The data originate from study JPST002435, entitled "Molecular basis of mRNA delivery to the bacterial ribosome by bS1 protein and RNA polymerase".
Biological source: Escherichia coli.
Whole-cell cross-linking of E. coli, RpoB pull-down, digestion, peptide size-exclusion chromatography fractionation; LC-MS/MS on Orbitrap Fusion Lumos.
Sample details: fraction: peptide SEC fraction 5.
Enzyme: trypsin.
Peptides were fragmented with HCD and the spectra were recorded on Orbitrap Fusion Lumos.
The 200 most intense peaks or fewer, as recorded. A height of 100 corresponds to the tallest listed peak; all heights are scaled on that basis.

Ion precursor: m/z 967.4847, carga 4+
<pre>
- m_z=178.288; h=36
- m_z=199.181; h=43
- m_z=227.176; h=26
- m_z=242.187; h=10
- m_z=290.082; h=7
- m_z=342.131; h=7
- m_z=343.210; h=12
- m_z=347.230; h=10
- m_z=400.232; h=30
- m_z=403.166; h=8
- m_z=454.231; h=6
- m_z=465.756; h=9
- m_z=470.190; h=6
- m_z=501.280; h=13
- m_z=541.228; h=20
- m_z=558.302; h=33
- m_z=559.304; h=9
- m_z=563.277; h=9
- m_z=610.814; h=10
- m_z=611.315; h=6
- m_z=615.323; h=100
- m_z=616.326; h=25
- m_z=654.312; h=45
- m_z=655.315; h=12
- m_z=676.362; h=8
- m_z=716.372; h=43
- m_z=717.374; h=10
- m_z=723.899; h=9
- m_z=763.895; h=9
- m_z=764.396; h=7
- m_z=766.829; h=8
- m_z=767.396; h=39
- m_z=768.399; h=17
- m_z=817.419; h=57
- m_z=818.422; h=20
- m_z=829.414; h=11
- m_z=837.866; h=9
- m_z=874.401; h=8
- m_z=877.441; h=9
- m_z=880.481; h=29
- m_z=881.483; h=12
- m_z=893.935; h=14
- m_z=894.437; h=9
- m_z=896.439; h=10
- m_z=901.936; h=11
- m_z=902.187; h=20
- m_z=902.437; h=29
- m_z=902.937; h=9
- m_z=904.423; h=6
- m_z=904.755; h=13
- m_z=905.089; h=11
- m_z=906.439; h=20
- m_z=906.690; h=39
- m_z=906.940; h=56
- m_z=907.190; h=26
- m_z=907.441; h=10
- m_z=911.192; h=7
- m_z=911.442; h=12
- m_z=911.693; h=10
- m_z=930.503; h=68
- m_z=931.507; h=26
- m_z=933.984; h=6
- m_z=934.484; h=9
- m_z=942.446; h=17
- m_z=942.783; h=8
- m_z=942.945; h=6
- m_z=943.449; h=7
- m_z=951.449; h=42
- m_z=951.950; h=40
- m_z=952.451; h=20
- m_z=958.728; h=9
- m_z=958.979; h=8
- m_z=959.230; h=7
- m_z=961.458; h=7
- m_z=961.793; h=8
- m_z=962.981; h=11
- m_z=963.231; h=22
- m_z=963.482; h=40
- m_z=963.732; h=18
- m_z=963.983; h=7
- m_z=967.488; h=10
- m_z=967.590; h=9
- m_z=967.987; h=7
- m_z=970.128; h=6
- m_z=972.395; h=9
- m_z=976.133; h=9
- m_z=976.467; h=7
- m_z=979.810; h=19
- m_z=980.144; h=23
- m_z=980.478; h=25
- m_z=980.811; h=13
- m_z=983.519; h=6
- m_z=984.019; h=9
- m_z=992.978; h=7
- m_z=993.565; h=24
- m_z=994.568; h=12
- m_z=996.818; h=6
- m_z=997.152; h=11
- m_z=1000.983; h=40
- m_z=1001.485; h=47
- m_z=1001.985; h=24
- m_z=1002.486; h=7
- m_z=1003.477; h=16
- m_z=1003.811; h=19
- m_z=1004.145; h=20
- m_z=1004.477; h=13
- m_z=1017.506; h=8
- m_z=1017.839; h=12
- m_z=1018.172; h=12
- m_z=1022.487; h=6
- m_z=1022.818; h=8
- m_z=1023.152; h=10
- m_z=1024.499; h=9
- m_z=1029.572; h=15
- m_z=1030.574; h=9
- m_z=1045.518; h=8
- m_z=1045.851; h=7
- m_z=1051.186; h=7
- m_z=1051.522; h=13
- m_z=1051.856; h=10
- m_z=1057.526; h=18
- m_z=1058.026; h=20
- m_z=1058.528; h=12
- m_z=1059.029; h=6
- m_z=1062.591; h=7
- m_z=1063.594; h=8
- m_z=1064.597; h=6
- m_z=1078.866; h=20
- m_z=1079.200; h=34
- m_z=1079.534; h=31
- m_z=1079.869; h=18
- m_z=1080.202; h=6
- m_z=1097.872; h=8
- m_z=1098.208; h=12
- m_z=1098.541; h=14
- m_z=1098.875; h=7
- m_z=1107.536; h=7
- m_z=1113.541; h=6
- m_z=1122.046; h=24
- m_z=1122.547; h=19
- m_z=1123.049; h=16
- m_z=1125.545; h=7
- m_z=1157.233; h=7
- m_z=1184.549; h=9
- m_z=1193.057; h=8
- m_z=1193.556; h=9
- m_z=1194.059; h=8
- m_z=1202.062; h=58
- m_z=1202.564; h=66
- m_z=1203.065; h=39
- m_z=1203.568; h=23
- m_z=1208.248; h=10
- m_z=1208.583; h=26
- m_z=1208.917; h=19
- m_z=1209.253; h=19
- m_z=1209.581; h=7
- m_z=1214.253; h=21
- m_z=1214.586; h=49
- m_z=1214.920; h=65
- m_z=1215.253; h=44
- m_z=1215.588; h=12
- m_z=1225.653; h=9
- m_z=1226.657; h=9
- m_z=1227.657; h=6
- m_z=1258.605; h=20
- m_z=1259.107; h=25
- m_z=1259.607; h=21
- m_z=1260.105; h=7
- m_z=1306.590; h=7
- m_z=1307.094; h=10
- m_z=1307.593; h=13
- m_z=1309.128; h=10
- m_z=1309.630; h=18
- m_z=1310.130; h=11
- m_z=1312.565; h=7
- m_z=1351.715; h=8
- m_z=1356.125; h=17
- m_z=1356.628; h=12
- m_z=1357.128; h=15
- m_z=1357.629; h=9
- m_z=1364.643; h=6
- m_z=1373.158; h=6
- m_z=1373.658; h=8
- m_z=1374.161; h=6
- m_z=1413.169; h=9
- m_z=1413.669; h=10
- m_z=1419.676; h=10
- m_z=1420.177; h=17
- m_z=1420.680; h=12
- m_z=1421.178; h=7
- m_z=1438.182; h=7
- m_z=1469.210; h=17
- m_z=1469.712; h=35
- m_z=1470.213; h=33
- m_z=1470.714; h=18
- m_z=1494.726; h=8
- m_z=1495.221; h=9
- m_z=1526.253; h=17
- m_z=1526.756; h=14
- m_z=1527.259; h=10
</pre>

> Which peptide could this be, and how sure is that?
LIPDEQAIIEQTLC[+57.0215]ELVDEMSC[+57.0215]HLVLTTGGTGPAR
Probability: 99%

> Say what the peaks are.
343.210 y3, 400.232 y4, 501.280 y5, 558.302 y6, 615.323 y7, 716.372 y8, 817.419 y9, 930.503 y10, 465.756 y10++, 1029.572 y11, 763.895 y15++, 829.414 y16++, 893.935 y17++, 951.449 y18++, 1000.983 y19++, 1057.526 y20++, 1122.046 y21++, 1202.062 y22++, 1258.605 y23++, 1309.128 y24++, 1373.158 y25++, 1214.253 y33+++, 227.176 b2, 767.396 b7, 880.481 b8, 993.565 b9, 1351.715 b12, 1419.676 b24++, 1469.210 b25++, 942.446 y18-H2O++, 1113.541 y21-NH3++, 1193.057 y22-H2O++, 1364.643 y25-NH3++, 199.181 a2, 962.981 precursor-H2O++++, 963.231 precursor-NH3++++, 967.488 precursor++++, 290.082 int. C[+57.0215]E, 342.131 int. PDE, 403.166 int. LC[+57.0215]E, 470.190 int. PDEQ, 541.228 int. PDEQA, 654.312 int. PDEQAI, 559.304 y6 13C, 616.326 y7 13C, 655.315 int. PDEQAI 13C, 717.374 y8 13C, 764.396 y15++ 13C, 768.399 b7 13C, 818.422 y9 13C, 881.483 b8 13C, 894.437 y17++ 13C, 931.507 y10 13C, 942.945 y18-H2O++ 13C, 943.449 y18-H2O++ 13C2, 951.950 y18++ 13C, 952.451 y18++ 13C2, 963.482 precursor-NH3++++ 13C, 963.732 precursor-NH3++++ 13C2, 963.983 precursor-NH3++++ 13C3, 994.568 b9 13C, 1001.485 y19++ 13C, 1001.985 y19++ 13C2, 1002.486 y19++ 13C3, 1030.574 y11 13C, 1058.026 y20++ 13C, 1058.528 y20++ 13C2, 1059.029 y20++ 13C3, 1122.547 y21++ 13C, 1123.049 y21++ 13C2, 1193.556 y22-H2O++ 13C, 1194.059 y22-H2O++ 13C2, 1202.564 y22++ 13C, 1203.065 y22++ 13C2, 1203.568 y22++ 13C3, 1214.586 y33+++ 13C, 1214.920 y33+++ 13C2, 1215.253 y33+++ 13C3, 1259.107 y23++ 13C, 1259.607 y23++ 13C2, 1260.105 y23++ 13C3, 1309.630 y24++ 13C, 1310.130 y24++ 13C2, 1373.658 y25++ 13C, 1374.161 y25++ 13C2, 1420.177 b24++ 13C, 1420.680 b24++ 13C2, 1421.178 b24++ 13C3, 1469.712 b25++ 13C, 1470.213 b25++ 13C2, 1470.714 b25++ 13C3

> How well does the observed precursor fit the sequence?
The error is +5.1 ppm relative to the theoretical m/z of 967.4798.

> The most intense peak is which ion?
What appears at m/z 615.323 is y7, namely the last 7 residues (GGTGPAR), charge 1+.

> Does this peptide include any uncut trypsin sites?
Missed cleavages: none.

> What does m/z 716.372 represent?
mz=716.372; ion=y8; description=the last 8 residues (TGGTGPAR), charge 1+